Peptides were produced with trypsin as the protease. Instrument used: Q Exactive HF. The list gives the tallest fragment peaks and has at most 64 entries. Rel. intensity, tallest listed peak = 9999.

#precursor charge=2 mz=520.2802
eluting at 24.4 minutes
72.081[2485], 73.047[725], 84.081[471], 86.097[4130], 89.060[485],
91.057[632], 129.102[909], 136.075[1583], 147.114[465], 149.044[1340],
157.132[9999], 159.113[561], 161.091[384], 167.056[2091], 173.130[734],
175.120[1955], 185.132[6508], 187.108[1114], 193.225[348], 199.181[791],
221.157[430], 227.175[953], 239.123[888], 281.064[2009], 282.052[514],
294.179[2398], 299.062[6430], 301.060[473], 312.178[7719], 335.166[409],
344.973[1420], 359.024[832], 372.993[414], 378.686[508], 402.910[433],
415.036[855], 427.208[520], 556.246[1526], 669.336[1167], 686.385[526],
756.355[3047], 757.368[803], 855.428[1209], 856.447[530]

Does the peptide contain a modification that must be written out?
No reportable modification.

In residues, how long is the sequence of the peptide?
9 residues in total.

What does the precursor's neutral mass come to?
Take the m/z, subtract 1.00728, multiply what remains by 2, and you get 1038.546 Da.

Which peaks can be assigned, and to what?
175.120: y1 +R, 312.178: y2 +H, 427.208: y3 +D, 556.246: y4 +E, 669.336: y5 +I, 335.166: y5^2, 756.355: y6 +S, 378.686: y6^2, 855.428: y7 +V, 185.132: b2 +AI, 157.132: a2, 159.113: internal VS-CO, 187.108: internal VS, 72.081: immonium V, 86.097: immonium L/I

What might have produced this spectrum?
AIVSIEDHR
Certainty: 99%
Alternative assignments: none

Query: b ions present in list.
b2.